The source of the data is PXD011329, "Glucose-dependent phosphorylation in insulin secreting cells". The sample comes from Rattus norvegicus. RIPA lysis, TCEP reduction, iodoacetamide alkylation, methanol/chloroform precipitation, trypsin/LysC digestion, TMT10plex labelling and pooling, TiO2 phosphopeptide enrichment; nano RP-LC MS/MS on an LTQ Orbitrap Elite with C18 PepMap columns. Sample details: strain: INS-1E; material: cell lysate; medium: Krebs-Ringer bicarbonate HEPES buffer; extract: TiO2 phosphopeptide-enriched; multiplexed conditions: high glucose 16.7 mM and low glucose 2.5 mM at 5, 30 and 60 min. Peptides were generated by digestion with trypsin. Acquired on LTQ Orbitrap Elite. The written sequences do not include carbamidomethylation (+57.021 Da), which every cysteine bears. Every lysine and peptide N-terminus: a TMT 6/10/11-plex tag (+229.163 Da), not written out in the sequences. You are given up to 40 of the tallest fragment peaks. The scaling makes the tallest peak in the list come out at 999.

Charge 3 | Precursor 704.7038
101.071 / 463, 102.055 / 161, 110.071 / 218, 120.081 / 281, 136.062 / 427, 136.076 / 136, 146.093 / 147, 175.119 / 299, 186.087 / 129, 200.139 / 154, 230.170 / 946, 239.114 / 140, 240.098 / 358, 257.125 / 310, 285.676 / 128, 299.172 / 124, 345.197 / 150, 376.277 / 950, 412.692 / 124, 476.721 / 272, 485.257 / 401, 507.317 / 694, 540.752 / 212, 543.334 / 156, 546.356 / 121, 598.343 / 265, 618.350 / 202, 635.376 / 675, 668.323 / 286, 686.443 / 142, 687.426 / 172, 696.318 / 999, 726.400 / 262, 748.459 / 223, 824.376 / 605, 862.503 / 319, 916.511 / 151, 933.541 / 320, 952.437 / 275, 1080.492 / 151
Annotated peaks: 696.32 -> b4; 376.28 -> y1; 230.17 -> tag ion; 507.32 -> y2; 635.38 -> y3; 824.38 -> b5; 101.07 -> Q immonium; 485.26 -> b3-H3PO4; 933.54 -> y6; 862.50 -> y5; 257.13 -> internal-QQ; 668.32 -> a4; 952.44 -> b6; 598.34 -> b4-H3PO4; 726.40 -> b5-H3PO4; 748.46 -> y4; 618.35 -> y3-NH3; 916.51 -> y6-NH3; 1080.49 -> b7; 345.20 -> b1; 186.09 -> internal-AN; 299.17 -> internal-QVA
Ranked matches:
- DS[Phospho]AIQQQVANLQMK, probability 99%
PTMs: phosphorylation on S2
Molecular formula: C81[13C]8H153N22[15N]2O30PS
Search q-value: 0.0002
Precursor neutral mass: 2111.090 Da